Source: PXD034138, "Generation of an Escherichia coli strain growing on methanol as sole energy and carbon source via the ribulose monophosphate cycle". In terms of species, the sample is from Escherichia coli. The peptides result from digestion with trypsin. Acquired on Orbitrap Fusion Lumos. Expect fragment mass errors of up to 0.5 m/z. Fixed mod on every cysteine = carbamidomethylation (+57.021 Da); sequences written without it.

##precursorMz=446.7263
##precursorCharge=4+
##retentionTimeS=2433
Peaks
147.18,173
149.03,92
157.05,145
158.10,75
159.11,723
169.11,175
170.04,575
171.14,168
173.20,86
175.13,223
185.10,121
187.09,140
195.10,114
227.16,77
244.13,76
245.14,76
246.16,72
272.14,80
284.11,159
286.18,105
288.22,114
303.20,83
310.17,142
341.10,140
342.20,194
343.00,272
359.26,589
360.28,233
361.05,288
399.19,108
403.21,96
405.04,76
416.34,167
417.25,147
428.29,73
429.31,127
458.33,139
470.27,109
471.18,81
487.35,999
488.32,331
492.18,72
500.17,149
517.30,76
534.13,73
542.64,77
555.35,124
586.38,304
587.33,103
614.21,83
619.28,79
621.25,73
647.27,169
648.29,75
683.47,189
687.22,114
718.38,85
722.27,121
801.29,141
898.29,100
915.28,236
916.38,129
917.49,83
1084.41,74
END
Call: WNNNRN[Deamidated]GEDPVAIRK
Conf.: likely
Lower-ranked matches: WNNN[Deamidated]RNGEDPVAIRK (unlikely); WNN[Deamidated]NRNGEDPVAIRK (unlikely)
The site of the modification is ambiguous.
Taxon: Escherichia coli
Fragment annotation under the best match: 147.18 [y1]; 159.11 [imm W]; 244.13 [y4 2+]; 284.11 [b2-NH3]; 286.18 [y2-NH3]; 303.20 [y2]; 310.17 [y8 3+]; 342.20 [y6 2+]; 416.34 [y3]; 429.31 [b7 2+]; 470.27 [y4-NH3]; 487.35 [y4]; 488.32 [y4 isotope]; 586.38 [y5]; 587.33 [y5 isotope]; 619.28 [y11-H2O 2+]; 683.47 [y6]; 1084.41 [b9-NH3]